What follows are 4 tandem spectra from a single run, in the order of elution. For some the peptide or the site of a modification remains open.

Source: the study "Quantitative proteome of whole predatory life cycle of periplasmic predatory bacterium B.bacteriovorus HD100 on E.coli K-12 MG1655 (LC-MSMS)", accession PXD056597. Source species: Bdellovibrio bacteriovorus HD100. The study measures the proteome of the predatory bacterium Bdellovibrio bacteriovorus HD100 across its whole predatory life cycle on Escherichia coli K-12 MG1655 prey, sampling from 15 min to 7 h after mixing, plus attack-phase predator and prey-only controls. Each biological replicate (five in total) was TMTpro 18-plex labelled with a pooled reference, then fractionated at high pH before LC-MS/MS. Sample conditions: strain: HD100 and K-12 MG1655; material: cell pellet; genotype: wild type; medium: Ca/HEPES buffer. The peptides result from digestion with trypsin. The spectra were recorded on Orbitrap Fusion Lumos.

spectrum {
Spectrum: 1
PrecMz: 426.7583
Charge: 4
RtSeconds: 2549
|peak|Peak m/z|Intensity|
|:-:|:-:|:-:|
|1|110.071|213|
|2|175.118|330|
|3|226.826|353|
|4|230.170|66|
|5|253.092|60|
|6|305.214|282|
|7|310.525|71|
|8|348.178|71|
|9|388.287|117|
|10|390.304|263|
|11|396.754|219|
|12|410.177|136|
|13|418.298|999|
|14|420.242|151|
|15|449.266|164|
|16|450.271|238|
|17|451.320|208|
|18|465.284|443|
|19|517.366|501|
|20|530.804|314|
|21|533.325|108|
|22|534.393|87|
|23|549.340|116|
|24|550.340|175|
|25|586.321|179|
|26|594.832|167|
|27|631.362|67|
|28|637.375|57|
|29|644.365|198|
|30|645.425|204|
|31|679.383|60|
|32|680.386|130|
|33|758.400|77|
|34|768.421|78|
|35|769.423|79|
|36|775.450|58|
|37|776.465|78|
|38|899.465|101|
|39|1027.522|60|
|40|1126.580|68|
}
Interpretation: unassigned

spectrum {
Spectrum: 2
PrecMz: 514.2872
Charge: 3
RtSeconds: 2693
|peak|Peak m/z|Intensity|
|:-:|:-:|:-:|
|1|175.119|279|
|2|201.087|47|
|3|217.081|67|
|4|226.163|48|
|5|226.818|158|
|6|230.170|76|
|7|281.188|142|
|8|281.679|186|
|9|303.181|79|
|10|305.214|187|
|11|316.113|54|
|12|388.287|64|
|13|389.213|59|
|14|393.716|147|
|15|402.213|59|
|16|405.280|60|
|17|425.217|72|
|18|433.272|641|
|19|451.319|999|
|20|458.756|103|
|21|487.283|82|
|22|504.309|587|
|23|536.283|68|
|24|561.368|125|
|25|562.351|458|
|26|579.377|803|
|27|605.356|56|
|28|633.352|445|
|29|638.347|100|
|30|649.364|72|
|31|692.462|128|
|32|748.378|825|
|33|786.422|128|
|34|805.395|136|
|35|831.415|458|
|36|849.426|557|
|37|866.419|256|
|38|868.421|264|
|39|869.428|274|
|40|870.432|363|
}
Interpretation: [TMTpro]-AGAEDDAGVK[TMTpro] - 60%
Interpreted peaks: 226.163 y1++; 305.214 intact tag; 316.113 int. AED; 405.280 a2; 433.272 b2; 451.319 y1; 504.309 b3; 605.356 a4; 633.352 b4; 748.378 b5

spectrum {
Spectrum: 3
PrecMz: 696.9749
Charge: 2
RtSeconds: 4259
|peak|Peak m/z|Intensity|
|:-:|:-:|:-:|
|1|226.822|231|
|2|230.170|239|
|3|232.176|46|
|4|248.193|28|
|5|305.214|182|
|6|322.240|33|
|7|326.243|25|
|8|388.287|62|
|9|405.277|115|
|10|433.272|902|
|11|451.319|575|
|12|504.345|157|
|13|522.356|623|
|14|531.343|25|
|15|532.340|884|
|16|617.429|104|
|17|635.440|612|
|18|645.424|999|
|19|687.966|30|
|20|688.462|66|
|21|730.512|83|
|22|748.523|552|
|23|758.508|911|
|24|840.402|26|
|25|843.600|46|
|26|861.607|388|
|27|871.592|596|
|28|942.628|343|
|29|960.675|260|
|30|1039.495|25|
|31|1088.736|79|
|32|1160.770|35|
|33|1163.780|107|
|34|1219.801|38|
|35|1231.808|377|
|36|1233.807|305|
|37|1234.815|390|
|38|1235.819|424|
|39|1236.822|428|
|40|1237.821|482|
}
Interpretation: [TMTpro]-QVIILAK[TMTpro] - 95%
Interpreted peaks: 305.214 intact tag; 326.243 int. VII; 405.277 a1; 433.272 b1; 451.319 y1; 504.345 a2; 522.356 y2; 532.340 b2; 617.429 a3; 635.440 y3; 645.424 b3; 687.966 precursor-H2O++; 688.462 precursor-NH3++; 730.512 y4-H2O; 748.523 y4; 758.508 b4; 843.600 a5; 861.607 y5; 871.592 b5; 942.628 b6; 960.675 y6

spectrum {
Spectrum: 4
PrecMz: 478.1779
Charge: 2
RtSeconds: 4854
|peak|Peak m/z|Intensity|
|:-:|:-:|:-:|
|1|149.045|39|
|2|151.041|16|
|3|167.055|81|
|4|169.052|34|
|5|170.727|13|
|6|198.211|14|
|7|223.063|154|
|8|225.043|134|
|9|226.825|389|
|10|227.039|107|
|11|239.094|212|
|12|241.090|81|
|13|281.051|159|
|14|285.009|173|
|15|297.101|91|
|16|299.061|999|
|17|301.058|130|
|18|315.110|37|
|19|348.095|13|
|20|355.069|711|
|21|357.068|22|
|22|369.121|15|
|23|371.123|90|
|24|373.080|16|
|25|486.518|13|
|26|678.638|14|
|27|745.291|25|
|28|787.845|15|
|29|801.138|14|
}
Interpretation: no reliable match